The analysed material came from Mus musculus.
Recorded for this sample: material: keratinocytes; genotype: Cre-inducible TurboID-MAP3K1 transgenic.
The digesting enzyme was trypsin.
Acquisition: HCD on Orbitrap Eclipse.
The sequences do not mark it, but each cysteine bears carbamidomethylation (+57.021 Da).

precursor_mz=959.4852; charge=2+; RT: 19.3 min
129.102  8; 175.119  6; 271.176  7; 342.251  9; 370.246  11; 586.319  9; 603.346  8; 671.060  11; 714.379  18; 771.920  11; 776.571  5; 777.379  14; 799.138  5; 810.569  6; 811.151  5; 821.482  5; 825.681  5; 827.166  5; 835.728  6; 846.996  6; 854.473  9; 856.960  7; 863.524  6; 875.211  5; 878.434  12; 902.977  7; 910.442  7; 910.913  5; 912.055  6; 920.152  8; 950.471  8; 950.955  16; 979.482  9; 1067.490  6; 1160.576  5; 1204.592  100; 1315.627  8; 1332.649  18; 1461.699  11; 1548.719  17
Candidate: KAAVSEQPQTTGGSQATTR (confident, 99%)
Chemical formula: C77H132N26O31
Intensity explained: 60%
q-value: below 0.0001
Protein match: Ladinin-1 (Lad1, P57016)
Protein positions: 299-317
Protein's organism: Mus musculus
Neutral mass: 1916.956 Da
Residues the ladder does not order: K1-A3, P8-Q9, G12-T18
What each peak is: 175.119 [y1], 271.176 [b3], 342.251 [a4], 370.246 [b4], 586.319 [b6], 714.379 [b7], 777.379 [y8], 878.434 [y9], 950.471 [p-18^2], 979.482 [y10], 1204.592 [y12], 1315.627 [y13-17], 1332.649 [y13], 1461.699 [y14], 1548.719 [y15]